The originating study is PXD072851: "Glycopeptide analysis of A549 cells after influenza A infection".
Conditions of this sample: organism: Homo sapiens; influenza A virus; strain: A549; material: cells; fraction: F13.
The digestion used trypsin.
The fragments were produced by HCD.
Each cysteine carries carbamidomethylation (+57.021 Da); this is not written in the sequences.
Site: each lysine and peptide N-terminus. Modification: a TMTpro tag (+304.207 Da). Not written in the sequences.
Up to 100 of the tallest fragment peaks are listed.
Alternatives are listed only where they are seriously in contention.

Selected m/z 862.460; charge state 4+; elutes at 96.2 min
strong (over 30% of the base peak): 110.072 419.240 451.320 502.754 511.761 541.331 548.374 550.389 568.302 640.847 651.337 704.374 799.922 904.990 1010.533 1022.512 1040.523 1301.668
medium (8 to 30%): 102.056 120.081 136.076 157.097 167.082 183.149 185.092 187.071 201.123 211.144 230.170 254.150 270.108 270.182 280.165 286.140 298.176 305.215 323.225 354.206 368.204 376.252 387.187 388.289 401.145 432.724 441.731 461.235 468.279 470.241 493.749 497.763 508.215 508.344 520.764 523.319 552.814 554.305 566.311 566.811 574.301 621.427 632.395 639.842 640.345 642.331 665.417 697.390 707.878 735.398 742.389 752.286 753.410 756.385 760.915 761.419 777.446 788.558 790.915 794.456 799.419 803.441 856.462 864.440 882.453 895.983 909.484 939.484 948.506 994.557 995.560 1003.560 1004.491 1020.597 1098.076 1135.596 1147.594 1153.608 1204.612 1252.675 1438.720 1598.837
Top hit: AFTEEGTIVGEISPLPSLPGHTDEDVK [99%]
Modifications: only the fixed ones; Intensity explained: 57%; Cleavages seen: 22 of 26; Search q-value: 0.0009; Protein: Non-structural protein 1 (NS1, A0A678Z5R2); Position in protein: 149-175; Taxon: Influenza A
Assignments: E immonium = 102.056 | H immonium = 110.072 | F immonium = 120.081 | int VG = 157.097 | int SP-H2O = 167.082 | int PL-CO = 183.149 | int SP = 185.092 | int EG = 187.071 | int IS = 201.123 | int PL = 211.144 | int IVG = 270.182 | int ISP-H2O = 280.165 | int VGE = 286.140 | int ISP = 298.176 | tag ion = 305.215 | b1 = 376.252 | int GEIS = 387.187 | y1 = 451.320 | int PGHTD = 508.215 | b2 = 523.319 | y2 = 550.389 | y7^2 = 574.301 | y9-H2O^2 = 642.331 | y9^2 = 651.337 | y3 = 665.417 | y10^2 = 707.878 | b4-H2O = 735.398 | y11-H2O^2 = 742.389 | b4 = 753.410 | y12-H2O^2 = 790.915 | y4 = 794.456 | y12^2 = 799.922 | y13^2 = 856.462 | b5-H2O = 864.440 | b5 = 882.453 | y14-H2O^2 = 895.983 | y14^2 = 904.990 | y5 = 909.484 | b6 = 939.484 | y15^2 = 948.506 | y6 = 1010.533 | b7-H2O = 1022.512 | b7 = 1040.523 | y18^2 = 1098.076 | b8-H2O = 1135.596 | y7 = 1147.594 | b8 = 1153.608 | y8 = 1204.612 | b9 = 1252.675 | y9 = 1301.668 | y12 = 1598.837